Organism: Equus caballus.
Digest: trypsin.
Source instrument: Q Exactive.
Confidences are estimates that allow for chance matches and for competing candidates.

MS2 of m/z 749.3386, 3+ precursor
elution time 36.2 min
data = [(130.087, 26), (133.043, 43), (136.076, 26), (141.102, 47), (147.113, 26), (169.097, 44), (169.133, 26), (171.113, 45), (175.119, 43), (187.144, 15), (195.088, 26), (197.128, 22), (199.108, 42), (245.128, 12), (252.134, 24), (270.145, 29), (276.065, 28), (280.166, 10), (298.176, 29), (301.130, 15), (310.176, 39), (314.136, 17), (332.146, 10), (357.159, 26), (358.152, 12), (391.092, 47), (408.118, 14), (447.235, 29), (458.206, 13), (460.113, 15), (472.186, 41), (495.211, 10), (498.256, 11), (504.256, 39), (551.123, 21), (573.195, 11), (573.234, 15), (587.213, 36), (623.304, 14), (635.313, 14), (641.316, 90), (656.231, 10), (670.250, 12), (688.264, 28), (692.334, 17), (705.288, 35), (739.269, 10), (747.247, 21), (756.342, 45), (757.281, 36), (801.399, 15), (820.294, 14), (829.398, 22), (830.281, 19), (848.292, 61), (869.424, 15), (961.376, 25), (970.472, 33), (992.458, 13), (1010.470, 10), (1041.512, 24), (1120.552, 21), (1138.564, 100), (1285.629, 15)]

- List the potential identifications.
  TPVC(cam)DDC(cam)IFPATIDHGHYK - firm

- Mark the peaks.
  y(1)+ 147.113, y(2)+ 310.176, y(3)+ 447.235, y(4)+ 504.256, y(5)+ 641.316, y(6)+ 756.342, y(7)+ 869.424, y(8)+ 970.472, y(9)+ 1041.512, y(10)+ 1138.564, y(11)+ 1285.629, b(2)+ 199.108, b(3)+ 298.176, b(4)+ 458.206, b(5)+ 573.234, b(6)+ 688.264, b(7)+ 848.292, b(8)+ 961.376, y(1)-NH3+ 130.087, y(10)-H2O+ 1120.552, b(3)-H2O+ 280.166, b(6)-H2O+ 670.250, b(7)-H2O+ 830.281, a(2)+ 171.113, a(7)+ 820.294, PA-CO internal 141.102, PA internal 169.097, PV-CO internal 169.133, HG internal 195.088, PV internal 197.128, FP internal 245.128, PAT-H2O internal 252.134, PAT internal 270.145, C(cam)D internal 276.065, HY internal 301.130, HGH internal 332.146, PVC(cam) internal 357.159, GHY internal 358.152, C(cam)DD internal 391.092, PVC(cam)D internal 472.186, HGHY internal 495.211, PATID internal 498.256, C(cam)DDC(cam) internal 551.123, PVC(cam)DD internal 587.213, PATIDH internal 635.313, PVC(cam)DDC(cam) internal 747.247, Imm-C(cam) 133.043, Imm-Y 136.076

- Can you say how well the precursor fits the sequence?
  Compared with the calculated m/z (749.3384), the error amounts to +0.3 ppm.

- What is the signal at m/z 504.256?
  m/z 504.256 is assigned as y(4)+, that is, the last 4 residues (GHYK), charge 1+.